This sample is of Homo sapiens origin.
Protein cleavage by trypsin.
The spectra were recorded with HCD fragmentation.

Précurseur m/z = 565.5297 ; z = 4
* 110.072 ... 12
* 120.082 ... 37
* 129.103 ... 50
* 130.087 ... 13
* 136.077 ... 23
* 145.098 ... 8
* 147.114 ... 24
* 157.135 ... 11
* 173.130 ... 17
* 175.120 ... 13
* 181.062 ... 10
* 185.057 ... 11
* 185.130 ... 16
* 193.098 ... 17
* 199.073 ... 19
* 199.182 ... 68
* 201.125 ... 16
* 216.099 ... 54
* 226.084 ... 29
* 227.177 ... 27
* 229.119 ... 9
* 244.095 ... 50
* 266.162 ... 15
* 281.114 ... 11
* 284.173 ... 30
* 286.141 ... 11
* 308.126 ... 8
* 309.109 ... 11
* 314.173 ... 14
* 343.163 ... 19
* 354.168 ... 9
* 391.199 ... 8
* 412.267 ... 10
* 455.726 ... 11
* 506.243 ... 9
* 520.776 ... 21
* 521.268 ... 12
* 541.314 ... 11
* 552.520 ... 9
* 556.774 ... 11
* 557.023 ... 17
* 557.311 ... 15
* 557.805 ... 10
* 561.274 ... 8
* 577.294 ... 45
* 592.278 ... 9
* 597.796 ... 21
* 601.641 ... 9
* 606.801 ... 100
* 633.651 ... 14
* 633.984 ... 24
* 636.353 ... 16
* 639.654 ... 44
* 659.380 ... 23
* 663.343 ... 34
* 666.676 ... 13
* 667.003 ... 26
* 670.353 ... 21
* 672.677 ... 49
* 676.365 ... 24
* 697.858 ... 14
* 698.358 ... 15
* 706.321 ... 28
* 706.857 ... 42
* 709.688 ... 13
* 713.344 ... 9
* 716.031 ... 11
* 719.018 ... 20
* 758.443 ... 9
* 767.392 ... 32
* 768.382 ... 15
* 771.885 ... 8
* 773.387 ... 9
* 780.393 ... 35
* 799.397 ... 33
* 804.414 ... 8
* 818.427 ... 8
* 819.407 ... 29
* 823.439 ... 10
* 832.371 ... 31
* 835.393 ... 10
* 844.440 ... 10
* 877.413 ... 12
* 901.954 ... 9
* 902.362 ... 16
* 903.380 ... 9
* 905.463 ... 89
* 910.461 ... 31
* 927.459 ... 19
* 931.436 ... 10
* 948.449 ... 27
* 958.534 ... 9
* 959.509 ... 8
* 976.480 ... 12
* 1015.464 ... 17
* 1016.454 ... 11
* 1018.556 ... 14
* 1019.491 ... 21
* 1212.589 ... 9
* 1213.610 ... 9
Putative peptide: NEVNDKFSIGDLQEEEKHK
Certainty: almost certain, 99%
Modified residues: none | Theoretical neutral mass: 2258.0815 Da | Explained intensity: 43% | Protein match: MAP3K12-binding inhibitory protein 1 (MBIP, Q9NS73) | Protein's organism: Homo sapiens | Neutral mass: 2258.090 Da | Residues the ladder does not order: N1-E2, G10-D11
Matched peaks:
606.80,y10²⁺
216.10,a2
129.10,y1-H2O
244.10,b2
672.68,y17³⁺
639.65,y16³⁺
706.86,y12²⁺
120.08,immonium F
780.39,y13²⁺
663.34,y11²⁺
799.40,y6
284.17,y2
226.08,b2-H2O
147.11,y1
597.80,y10-H2O²⁺
520.78,y8²⁺
670.35,y5
927.46,y7
343.16,b3
698.36,y12-H2O²⁺+i
266.16,y2-H2O
697.86,y12-H2O²⁺
130.09,y1-NH3
110.07,immonium H
541.31,y4
286.14,internal-IGD
412.27,y3
844.44,y14²⁺
601.64,y15³⁺
901.95,y15²⁺
1212.59,y10
391.20,y6-H2O²⁺
771.89,y13-NH3²⁺
561.27,precursor-NH3⁴⁺